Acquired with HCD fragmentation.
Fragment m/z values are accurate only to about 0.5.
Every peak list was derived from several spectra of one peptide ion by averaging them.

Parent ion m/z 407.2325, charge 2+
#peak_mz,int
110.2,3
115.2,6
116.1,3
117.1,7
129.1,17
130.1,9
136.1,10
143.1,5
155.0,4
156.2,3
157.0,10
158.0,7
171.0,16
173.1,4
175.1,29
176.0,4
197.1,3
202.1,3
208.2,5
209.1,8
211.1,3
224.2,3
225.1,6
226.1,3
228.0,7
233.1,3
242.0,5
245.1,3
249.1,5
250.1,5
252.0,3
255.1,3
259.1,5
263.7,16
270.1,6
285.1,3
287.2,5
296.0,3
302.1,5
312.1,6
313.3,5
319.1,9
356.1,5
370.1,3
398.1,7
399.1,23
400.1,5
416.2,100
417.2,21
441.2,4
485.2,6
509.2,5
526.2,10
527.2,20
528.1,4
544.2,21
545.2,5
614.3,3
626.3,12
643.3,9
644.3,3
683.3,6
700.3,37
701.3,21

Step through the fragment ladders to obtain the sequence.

With m/z 407.2325 and charge 2+, the precursor has a neutral mass of 812.450 Da.

From a start of water plus a proton (19.018), the y ions read from the C-terminal end:
y1 175.1: +156.1 = R
y3 319.1: +144.0 = maybe G + S; order not shown
y4 416.2: +97.1 = P
y5 544.2: +128.0 = K/Q
y6 643.3: +99.1 = V
y7 700.3: +57.0 = G
Interval from the last y ion to the full peptide (MH+): 113.2 = L/I

Take a proton (1.007) as the start and read the b series from the N-terminus:
b2 171.0: +170.0 = maybe A + V, or G + L/I; order not shown
b3 270.1: +99.1 = V

These steps get as far as LGV(K/Q)P{144.0}R, leaving the gaps open. L is written for L/I.

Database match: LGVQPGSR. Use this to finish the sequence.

Gap 144.0 -> GS (144.053)
Whole peptide: calculated 812.450 Da, measured 812.450.

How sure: 99%
Peak annotations: [(143.1, "a2"), (157.0, "y1-18"), (171.0, "b2"), (175.1, "y1"), (242.0, "a3"), (252.0, "b3-18"), (263.7, "y5-18^2"), (270.1, "b3"), (302.1, "y3-17"), (319.1, "y3"), (416.2, "y4"), (417.2, "y4 isotope"), (526.2, "y5-18"), (527.2, "y5-17"), (528.1, "y5-17 isotope"), (544.2, "y5"), (545.2, "y5 isotope"), (626.3, "y6-17"), (643.3, "y6"), (644.3, "y6 isotope"), (683.3, "y7-17"), (700.3, "y7"), (701.3, "y7 isotope")]